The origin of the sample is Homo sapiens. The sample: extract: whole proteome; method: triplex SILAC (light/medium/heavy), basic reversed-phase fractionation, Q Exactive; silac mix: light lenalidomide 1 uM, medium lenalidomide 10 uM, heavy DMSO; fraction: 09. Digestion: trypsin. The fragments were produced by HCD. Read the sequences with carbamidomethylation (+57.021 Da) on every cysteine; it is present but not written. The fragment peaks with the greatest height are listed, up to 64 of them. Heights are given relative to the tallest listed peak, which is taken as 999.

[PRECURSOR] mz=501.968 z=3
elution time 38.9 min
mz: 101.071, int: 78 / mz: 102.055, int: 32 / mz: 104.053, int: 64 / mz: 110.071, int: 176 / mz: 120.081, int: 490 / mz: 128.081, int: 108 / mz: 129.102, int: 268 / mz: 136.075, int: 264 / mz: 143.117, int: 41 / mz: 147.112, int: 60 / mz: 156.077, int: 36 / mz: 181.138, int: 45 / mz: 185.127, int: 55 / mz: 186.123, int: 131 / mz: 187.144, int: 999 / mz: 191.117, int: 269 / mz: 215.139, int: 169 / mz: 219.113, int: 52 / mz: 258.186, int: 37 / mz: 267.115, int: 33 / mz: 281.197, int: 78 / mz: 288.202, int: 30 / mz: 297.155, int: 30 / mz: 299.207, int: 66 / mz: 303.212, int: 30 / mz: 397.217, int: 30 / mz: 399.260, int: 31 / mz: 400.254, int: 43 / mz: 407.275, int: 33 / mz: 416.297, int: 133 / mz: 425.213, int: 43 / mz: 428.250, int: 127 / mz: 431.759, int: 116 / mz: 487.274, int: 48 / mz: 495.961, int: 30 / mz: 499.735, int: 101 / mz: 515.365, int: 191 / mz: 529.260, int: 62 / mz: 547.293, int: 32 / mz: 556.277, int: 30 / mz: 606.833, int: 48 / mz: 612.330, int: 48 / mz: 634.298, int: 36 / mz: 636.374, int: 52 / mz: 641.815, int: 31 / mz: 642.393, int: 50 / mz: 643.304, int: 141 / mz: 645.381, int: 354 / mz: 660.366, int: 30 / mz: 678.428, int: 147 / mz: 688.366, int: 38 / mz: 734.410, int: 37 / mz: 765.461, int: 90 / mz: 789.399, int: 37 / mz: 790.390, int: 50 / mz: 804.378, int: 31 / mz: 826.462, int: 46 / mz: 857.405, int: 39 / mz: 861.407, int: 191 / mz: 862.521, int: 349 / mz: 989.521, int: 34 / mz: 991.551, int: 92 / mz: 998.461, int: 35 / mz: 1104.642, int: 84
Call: TIGKLEPSYVIRK (confident, 99%)
Mods: none | Elemental formula: C69H118N18O19 | Theoretical neutral mass: 1502.8821 Da
Ions assigned: Imm-E 102.055, y1-H2O 129.102, Imm-Y 136.075, y1 147.112, int(GK) 186.123, a2 187.144, b2 215.139, y4²⁺ 258.186, int(IGK) 299.207, y2 303.212, b4 400.254, y3 416.297, int(GKLE) 428.250, y7²⁺ 431.759, y8-H2O²⁺ 487.274, parent-H2O³⁺ 495.961, y4 515.365, y11-H2O²⁺ 636.374, y11²⁺ 645.381, y5 678.428, y6 765.461, b8 826.462, y7 862.521, b9 989.521, y8 991.551, y9 1104.642